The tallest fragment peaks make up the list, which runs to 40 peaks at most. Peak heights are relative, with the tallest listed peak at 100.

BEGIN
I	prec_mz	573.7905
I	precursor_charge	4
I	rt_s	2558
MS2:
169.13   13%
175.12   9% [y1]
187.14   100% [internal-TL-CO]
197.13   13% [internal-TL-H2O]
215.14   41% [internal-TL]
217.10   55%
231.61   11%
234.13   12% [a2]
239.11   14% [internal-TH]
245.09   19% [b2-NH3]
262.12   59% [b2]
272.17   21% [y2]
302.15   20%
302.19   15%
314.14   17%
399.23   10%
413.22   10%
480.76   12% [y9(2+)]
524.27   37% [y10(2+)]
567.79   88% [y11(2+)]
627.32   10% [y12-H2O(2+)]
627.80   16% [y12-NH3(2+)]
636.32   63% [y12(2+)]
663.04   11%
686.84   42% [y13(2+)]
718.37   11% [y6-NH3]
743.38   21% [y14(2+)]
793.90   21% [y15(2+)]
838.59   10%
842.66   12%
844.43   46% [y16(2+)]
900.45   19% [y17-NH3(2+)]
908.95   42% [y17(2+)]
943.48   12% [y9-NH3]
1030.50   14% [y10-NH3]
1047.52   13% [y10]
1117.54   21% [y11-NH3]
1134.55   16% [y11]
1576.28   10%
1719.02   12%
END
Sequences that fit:
  FNTLETTLTHSSGPASYGRPR, firm
Modifications: none
Elemental formula: C99H154N30O33
Precursor error: +1.5 ppm
Explained intensity: 79%
Cleavages seen: 12 of 20

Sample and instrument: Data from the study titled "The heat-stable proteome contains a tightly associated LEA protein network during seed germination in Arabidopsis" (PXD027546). Taxonomy: Arabidopsis thaliana. The study follows Arabidopsis seed germination over 72 hours, from dry seed through 24, 36, 48, 60 and 72 hours after imbibition. It focuses on the heat-stable proteome, including late embryogenesis abundant proteins, alongside primary metabolites. Three biological replicates per time point were used for proteomics. Protein cleavage by trypsin. Mass spectrometer Q Exactive HF, fragmentation HCD.